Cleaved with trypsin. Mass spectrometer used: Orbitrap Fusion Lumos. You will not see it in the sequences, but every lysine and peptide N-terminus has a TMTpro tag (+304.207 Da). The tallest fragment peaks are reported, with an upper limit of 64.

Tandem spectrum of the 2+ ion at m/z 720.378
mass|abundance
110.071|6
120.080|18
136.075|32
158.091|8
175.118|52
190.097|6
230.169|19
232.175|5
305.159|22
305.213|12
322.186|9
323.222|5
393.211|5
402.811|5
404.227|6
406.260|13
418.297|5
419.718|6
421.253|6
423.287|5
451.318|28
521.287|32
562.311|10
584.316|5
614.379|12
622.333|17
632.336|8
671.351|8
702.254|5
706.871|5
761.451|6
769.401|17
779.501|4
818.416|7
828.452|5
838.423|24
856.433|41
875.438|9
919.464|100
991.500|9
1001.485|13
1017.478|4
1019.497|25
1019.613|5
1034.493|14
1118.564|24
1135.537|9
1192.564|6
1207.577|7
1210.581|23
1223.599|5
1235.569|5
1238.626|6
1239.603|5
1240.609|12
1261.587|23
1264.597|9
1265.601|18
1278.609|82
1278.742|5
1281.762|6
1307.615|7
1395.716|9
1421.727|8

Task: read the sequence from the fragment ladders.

The precursor, m/z 720.378 with charge state 2+, has neutral mass 1438.741 Da.

y series from the C-terminal end, starting value H2O + H+ (19.018):
y1 175.118: +156.100 = R
y2 322.186: +147.068 = F
y3 421.253: +99.067 = V
y4 584.316: +163.063 = Y
y5 671.351: +87.035 = S
y6 818.416: +147.065 = F
y7 919.464: +101.048 = T
y8 1034.493: +115.029 = D
Beyond the last y ion, up to the whole peptide (MH+): 405.26 = T with the terminal +304.21

b series, read from the N-terminus, beginning at a proton (1.007):
b1 406.260: +405.253 = T with the terminal +304.21
b2 521.287: +115.027 = D
b3 622.333: +101.046 = T
b4 769.401: +147.068 = F
b5 856.433: +87.032 = S
b6 1019.497: +163.064 = Y
b7 1118.564: +99.067 = V
Mass difference, last b ion to MH+ minus H2O: 303.17 = maybe F + R; order not shown

TDTFSYVFR matches; calculated mass 1438.742 Da.

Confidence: 99%
Peak annotations:
919.464 y7
175.118 y1
856.433 b5
136.075 imm. Y
521.287 b2
1019.497 b6
1118.564 b7
838.423 b5-H2O
305.159 y2-NH3
120.080 imm. F
622.333 b3
769.401 b4
1034.493 y8
406.260 b1
1001.485 b6-H2O
305.213 whole tag
991.500 a6
322.186 y2
158.091 y1-NH3
671.351 y5
818.416 y6
421.253 y3
404.227 y3-NH3
584.316 y4